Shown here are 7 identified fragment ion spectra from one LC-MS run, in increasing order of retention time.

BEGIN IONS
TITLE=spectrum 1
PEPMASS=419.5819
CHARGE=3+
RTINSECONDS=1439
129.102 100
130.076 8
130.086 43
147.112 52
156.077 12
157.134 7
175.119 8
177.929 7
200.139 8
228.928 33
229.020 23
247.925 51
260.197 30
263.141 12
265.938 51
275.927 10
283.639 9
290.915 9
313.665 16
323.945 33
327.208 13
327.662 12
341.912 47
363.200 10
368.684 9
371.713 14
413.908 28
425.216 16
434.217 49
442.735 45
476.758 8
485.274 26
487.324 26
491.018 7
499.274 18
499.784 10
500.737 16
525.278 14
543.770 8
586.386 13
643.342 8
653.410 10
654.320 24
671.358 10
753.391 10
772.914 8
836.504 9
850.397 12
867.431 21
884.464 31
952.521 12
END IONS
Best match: KREQEVNILK
Conf.: firm, 99%
Other candidates: none found
Bond coverage: 5 of 9 | Taxon: Homo sapiens | Precursor neutral mass: 1255.724 Da
Ions assigned: 129.102 [y1-18], 147.112 [y1], 434.217 [b7-17(2+)], 442.735 [b7(2+)], 130.086 [y1-17], 884.464 [b7], 260.197 [y2], 413.908 [precursor-17(3+)], 487.324 [y4], 654.320 [b5-17], 867.431 [b7-17], 499.274 [b8(2+)], 525.278 [b4-17], 586.386 [y5], 327.662 [b5-17(2+)], 263.141 [b4-17(2+)], 671.358 [b5], 753.391 [b6-17]

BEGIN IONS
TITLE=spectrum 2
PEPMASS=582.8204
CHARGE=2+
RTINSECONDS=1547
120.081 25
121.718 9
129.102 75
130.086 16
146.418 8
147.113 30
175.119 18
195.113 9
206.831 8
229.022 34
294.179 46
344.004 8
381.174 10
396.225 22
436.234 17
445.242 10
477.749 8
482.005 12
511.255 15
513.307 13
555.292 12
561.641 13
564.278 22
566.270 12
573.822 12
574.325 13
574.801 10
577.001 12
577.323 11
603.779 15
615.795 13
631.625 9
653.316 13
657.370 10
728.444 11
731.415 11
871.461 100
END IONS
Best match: KRLDGSVDFK
Conf.: good, 90%
Other candidates: none found
Bond coverage: 4 of 9 | Taxon: Homo sapiens | Precursor neutral mass: 1163.626 Da
Ions assigned: 871.461 [b8], 129.102 [y1-18], 294.179 [y2], 147.113 [y1], 120.081 [imm(F)], 436.234 [b8(2+)], 130.086 [y1-17], 513.307 [b4], 574.325 [precursor-18(2+) iso1], 573.822 [precursor-18(2+)], 657.370 [b6]

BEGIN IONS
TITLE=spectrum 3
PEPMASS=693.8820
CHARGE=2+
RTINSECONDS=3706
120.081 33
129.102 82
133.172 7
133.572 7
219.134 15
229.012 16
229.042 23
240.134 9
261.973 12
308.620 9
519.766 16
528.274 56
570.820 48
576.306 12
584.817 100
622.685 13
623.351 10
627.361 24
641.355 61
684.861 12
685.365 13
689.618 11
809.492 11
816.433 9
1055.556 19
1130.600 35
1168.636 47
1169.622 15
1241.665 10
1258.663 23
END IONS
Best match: KQDLDRGLELIS
Conf.: good, 90%
Other candidates: none found
Bond coverage: 5 of 11 | Taxon: Homo sapiens | Precursor neutral mass: 1385.749 Da
Ions assigned: 584.817 [b10(2+)], 641.355 [b11(2+)], 528.274 [b9(2+)], 1168.636 [b10], 1130.600 [y10], 1258.663 [y11], 1055.556 [b9], 519.766 [b9-17(2+)], 219.134 [y2], 685.365 [precursor-17(2+)], 576.306 [b10-17(2+)], 240.134 [b2-17]

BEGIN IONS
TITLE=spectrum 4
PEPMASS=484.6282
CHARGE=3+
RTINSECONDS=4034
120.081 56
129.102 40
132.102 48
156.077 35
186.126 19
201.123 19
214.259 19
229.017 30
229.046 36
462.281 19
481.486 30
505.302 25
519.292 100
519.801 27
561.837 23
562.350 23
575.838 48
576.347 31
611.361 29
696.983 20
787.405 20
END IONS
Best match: KGSALRNPVNLAVL
Conf.: good, 90%
Other candidates: none found
Bond coverage: 6 of 13 | Taxon: Homo sapiens | Precursor neutral mass: 1450.863 Da
Ions assigned: 519.292 [b10(2+)], 575.838 [b11(2+)], 132.102 [y1], 611.361 [b12(2+)], 186.126 [b2], 462.281 [b9(2+)]

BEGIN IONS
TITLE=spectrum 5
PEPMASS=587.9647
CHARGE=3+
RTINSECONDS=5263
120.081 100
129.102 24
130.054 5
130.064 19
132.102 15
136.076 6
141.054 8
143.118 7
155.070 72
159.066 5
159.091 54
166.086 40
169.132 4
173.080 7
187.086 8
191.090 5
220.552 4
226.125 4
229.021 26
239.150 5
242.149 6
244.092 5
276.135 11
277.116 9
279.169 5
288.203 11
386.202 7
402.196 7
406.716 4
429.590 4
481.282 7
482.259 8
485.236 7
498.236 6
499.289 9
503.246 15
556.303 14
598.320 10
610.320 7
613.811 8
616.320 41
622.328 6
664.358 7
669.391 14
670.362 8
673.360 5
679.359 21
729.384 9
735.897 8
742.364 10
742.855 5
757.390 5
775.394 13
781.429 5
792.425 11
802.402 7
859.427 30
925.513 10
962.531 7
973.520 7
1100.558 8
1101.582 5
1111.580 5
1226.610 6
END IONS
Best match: KRTDDIPVWDQEFL
Conf.: good, 90%
Other candidates: none found
Bond coverage: 6 of 13 | Taxon: Homo sapiens | Precursor neutral mass: 1760.872 Da
Ions assigned: 120.081 [imm(F)], 159.091 [imm(W)], 132.102 [y1], 556.303 [b9(2+)], 742.364 [b12(2+)], 925.513 [b8], 729.384 [b6], 613.811 [b10(2+)], 1226.610 [b10], 498.236 [int. PVWD], 279.169 [y2], 1111.580 [b9]
Likely interfering peptide: KSADTLWGIQKELQF (3+, m/z 588.65): 166.086 [y1], 402.196 [b4], 503.246 [b5], 792.425 [y6], 859.427 [b8], 962.531 [y8]

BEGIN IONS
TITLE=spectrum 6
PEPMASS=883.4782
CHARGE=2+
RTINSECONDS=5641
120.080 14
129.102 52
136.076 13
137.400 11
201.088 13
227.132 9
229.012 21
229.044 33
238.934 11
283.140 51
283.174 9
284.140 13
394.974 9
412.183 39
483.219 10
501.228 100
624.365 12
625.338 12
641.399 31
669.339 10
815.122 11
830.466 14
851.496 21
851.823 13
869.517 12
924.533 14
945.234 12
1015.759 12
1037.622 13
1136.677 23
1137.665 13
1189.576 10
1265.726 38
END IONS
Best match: KTLANLPWIVEPGQEA
Conf.: good, 90%
Other candidates: none found
Bond coverage: 5 of 15 | Precursor neutral mass: 1764.942 Da
Ions assigned: 501.228 [y5], 283.140 [int. PGQ], 412.183 [int. EPGQ], 1265.726 [b11], 641.399 [b6], 1136.677 [b10], 924.533 [b8], 1037.622 [b9], 201.088 [y2-18], 624.365 [b6-17], 625.338 [int. PWIVE], 483.219 [y5-18]

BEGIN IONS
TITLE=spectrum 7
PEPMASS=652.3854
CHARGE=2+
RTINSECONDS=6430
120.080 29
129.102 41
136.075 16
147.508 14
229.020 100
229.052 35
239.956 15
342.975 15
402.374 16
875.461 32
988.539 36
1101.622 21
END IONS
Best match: KGYADIVQLLLA
Conf.: good, 90%
Other candidates: none found
Bond coverage: 3 of 11 | Taxon: Homo sapiens | Precursor neutral mass: 1302.756 Da
Ions assigned: 988.539 [b9], 875.461 [b8], 1101.622 [b10], 136.075 [imm(Y)]

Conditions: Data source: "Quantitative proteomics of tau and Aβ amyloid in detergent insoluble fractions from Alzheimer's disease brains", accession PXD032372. The analysed material came from Homo sapiens. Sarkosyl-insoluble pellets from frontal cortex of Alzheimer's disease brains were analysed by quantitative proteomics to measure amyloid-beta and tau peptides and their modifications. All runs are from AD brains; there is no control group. Conditions of this sample: material: frontal cortex; clinical group: Alzheimer's disease. Digestion: Lys-N. Fragment spectra were generated by HCD and measured on Orbitrap Eclipse.